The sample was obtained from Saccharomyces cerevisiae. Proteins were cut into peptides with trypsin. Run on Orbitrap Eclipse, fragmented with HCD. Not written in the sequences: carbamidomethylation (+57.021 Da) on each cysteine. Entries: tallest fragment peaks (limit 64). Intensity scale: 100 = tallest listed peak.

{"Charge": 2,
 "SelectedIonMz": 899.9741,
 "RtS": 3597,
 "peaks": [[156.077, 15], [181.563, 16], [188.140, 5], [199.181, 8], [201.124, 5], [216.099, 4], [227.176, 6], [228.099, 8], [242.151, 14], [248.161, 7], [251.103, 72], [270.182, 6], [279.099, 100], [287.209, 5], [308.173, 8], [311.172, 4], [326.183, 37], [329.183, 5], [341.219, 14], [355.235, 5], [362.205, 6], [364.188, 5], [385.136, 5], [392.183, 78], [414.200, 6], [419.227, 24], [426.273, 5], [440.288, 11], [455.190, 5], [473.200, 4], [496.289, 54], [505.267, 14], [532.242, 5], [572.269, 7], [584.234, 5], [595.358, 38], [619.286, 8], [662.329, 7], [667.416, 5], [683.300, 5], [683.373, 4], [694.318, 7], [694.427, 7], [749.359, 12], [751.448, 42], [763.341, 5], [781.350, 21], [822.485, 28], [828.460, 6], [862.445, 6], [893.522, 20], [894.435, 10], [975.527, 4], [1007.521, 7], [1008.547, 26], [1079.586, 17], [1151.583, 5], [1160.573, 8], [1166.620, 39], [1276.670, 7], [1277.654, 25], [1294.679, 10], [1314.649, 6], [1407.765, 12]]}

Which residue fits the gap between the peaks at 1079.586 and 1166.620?
The gap equals 87.034 and corresponds to serine (S), which has a residue mass of 87.032.

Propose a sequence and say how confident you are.
DYILQSADAAGVVK(+42.01)K(+42.01)H
Posterior probability: 90%

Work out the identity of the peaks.
156.077: y1, 326.183: y2, 496.289: y3, 595.358: y4, 694.427: y5, 751.448: y6, 822.485: y7, 893.522: y8, 1008.547: y9, 1079.586: y10, 1166.620: y11, 1294.679: y12, 1407.765: y13, 279.099: b2, 392.183: b3, 505.267: b4, 308.173: y2-H2O, 1276.670: y12-H2O, 1277.654: y12-NH3, 251.103: a2, 364.188: a3, 199.181: int(IL-CO), 216.099: int(QS), 227.176: int(IL), 242.151: int(LQ), 270.182: int(VK(+42.01)), 311.172: int(LQS-H2O), 329.183: int(LQS), 341.219: int(K(+42.01)K(+42.01)), 355.235: int(ILQ), 426.273: int(GVVK(+42.01)), 440.288: int(VK(+42.01)K(+42.01))

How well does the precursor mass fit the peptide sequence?
+4.2 ppm, based on a calculated m/z of 899.9703.

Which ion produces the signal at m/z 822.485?
The peak at m/z 822.485 is the ion y7, which here means the last 7 residues (AGVVKKH), charge 1+.